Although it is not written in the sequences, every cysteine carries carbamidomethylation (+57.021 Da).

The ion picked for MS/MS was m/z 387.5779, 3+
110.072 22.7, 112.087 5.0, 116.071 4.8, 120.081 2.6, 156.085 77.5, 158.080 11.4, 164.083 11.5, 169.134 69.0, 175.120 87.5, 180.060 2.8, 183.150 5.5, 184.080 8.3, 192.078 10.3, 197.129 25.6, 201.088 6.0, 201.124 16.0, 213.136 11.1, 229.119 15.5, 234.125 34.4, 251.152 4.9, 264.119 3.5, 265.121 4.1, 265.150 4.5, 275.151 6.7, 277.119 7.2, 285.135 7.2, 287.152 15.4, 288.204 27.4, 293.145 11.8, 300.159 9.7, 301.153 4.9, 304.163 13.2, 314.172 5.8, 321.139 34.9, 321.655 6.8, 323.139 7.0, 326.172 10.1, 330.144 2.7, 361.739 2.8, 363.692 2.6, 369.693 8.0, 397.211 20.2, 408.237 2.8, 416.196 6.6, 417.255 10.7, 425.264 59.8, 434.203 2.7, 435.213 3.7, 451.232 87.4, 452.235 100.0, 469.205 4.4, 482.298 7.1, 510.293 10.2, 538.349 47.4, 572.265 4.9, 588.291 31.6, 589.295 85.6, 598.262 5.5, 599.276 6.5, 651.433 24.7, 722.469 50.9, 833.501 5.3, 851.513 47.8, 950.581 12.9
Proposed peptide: IPVQ(+0.98)ALLHLR (0.99)
Formula: C54H93N15O13
Calculated mass: 1159.7077 Da
Precursor mass error: +3.6 ppm
Bonds covered: 8 of 9
From protein: Guanine nucleotide-binding protein-like 1 (GNL1, P36915)
Neutral mass: 1159.712 Da
Peak assignments: 175.12 y1; 425.26 y3; 722.47 y6; 851.51 y7; 538.35 y4; 288.20 y2; 651.43 y5; 110.07 Imm-H; 397.21 internal PVQ(+0.98)A; 950.58 y8; 213.14 y3 2+; 510.29 b5; 326.17 internal PVQ(+0.98); 300.16 internal VQ(+0.98)A; 482.30 a5; 314.17 internal Q(+0.98)AL; 183.15 a2; 112.09 Imm-R-NH3; 361.74 y6 2+; 408.24 y3-NH3

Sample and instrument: The specimen is from Homo sapiens. Digestion enzyme: trypsin. Fragment ions were generated by HCD.